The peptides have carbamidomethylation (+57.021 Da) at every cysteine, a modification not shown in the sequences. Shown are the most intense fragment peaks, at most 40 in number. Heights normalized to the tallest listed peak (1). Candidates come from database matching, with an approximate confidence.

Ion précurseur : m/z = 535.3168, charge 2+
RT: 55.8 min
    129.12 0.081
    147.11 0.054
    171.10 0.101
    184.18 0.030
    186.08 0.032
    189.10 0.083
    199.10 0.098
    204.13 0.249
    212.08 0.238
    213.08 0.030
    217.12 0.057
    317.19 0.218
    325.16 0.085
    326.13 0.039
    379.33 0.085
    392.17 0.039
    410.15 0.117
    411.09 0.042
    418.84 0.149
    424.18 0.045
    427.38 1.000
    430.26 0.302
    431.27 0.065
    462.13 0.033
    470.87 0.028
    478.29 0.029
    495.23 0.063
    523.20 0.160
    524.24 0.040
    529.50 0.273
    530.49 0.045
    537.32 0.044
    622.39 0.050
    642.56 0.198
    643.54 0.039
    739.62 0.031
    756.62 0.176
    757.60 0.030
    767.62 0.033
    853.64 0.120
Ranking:
#1 ESPNLVILGK [0.99]
Precursor mass error: +1.1 ppm | Bonds covered: 9 of 9
Ions assigned: 129.12: y_1-H2O; 147.11: y_1; 186.08: y_2-H2O; 189.10: a_2; 199.10: b_2-H2O; 204.13: y_2; 217.12: b_2; 317.19: y_3; 410.15: b_4-H2O; 427.38: y_8^2; 430.26: y_4; 431.27: y_4 13C; 470.87: y_9^2; 523.20: b_5-H2O; 529.50: y_5; 530.49: y_5 13C; 622.39: b_6-H2O; 642.56: y_6; 643.54: y_6 13C; 739.62: y_7-NH3; 756.62: y_7; 757.60: y_7 13C; 853.64: y_8

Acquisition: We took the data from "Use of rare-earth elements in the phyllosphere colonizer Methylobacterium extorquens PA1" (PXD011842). The sample analysed here came from Methylorubrum extorquens PA1. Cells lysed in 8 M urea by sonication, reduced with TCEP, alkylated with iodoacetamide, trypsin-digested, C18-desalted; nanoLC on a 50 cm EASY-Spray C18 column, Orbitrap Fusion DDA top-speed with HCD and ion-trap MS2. Experimental condition: strain: PA1; material: bacterial cells. Digestion enzyme: trypsin. Measured on Orbitrap Fusion (HCD). Fragment masses are of low resolution, good to about 0.5 m/z.